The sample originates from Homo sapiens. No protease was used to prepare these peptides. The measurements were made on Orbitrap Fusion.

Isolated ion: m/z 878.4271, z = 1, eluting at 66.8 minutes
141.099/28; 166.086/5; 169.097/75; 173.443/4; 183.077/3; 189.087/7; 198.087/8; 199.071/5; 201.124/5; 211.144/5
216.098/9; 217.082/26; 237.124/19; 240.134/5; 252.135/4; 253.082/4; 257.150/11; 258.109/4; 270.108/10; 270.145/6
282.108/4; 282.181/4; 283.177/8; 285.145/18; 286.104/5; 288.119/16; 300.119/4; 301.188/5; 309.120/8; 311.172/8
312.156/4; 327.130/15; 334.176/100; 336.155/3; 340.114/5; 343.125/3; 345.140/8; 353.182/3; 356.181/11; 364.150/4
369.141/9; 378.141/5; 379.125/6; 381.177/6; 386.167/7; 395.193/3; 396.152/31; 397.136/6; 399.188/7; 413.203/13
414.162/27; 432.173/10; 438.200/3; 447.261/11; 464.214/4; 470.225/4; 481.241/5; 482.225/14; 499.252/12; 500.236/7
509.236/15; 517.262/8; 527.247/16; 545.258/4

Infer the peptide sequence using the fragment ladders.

Neutral mass 877.420 Da (precursor m/z 878.4271, 1+).

For the y series, read from the C-terminus and start from water plus a proton (19.018):
y1 166.086: +147.068 = F
y2 237.124: +71.038 = A
y3 334.176: +97.052 = P
y4 447.261: +113.085 = L/I
Spacing between the final y ion and MH+: 431.17 = residues left unassigned

b fragments, read from the N-terminus, starting with one proton (1.007):
b2 217.082: +216.075 = a gap that fits C + L/I, or D + T, or E + S (order open)
b3 288.119: +71.037 = A
b4 345.140: +57.021 = G
b5 432.173: +87.033 = S
b6 545.258: +113.085 = L/I
Difference between MH+ less water and the last b ion: 315.16 = residues left unassigned

That gives <gap 216.075>AGSLPAF; these steps do not settle the rest. L = Leu or Ile.

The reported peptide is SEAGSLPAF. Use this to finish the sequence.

216.075 Da is SE, whose residues add up to 216.075.
Whole peptide: calculated 877.418 Da, measured 877.420.

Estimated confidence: 99%
Assigned peaks:
* 166.086 = y1
* 189.087 = a2
* 198.087 = AGS-H2O internal
* 216.098 = AGS internal
* 217.082 = b2
* 237.124 = y2
* 258.109 = EAG internal
* 282.181 = LPA internal
* 288.119 = b3
* 327.130 = b4-H2O
* 334.176 = y3
* 345.140 = b4
* 414.162 = b5-H2O
* 432.173 = b5
* 447.261 = y4
* 517.262 = a6
* 527.247 = b6-H2O
* 545.258 = b6